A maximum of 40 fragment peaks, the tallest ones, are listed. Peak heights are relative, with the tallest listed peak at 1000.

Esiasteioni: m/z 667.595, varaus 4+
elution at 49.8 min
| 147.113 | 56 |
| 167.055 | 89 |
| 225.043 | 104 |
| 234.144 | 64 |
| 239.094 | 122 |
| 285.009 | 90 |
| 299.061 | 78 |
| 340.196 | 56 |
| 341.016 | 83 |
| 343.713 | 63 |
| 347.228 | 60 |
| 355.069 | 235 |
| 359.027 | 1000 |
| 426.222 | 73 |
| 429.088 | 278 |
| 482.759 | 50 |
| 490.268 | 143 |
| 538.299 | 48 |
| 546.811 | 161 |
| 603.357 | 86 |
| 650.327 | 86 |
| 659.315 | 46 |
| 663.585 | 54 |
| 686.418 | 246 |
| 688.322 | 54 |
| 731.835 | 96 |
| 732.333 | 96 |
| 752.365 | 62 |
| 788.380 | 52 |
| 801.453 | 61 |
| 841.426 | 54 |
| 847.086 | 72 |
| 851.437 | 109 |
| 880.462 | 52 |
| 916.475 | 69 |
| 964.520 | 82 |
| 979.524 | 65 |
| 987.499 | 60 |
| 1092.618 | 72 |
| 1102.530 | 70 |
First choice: KPARPNSEVLLSGSEDADDPNKLSK
Confidence: 0.99
Mods: none
Chemical formula: C112H187N33O42
Monoisotopic mass: 2666.3511 Da
Matched intensity: 40%
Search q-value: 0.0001
Matched peaks:
686.42,y6
546.81,b10++
490.27,b9++
732.33,y14++ isotope
731.84,y14++
603.36,b11++
847.09,y24+++
1092.62,b10
1102.53,y10
916.48,y8
979.52,b9
234.14,y2
343.71,y6++
801.45,y7
987.50,y9
347.23,y3
340.20,internal-PNK
147.11,y1
688.32,y13++
788.38,y15++
880.46,b8
538.30,b10-NH3++

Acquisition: Taxonomy: Rattus norvegicus. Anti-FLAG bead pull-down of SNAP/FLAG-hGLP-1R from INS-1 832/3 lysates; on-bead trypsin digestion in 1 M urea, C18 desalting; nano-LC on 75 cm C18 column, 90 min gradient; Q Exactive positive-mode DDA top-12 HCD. Sample conditions: material: beta cell line (insulinoma cells); extract: anti-FLAG co-immunoprecipitate, on-bead tryptic digest. Enzyme used for proteolysis: trypsin. Fragmentation by HCD; spectra measured on Q Exactive.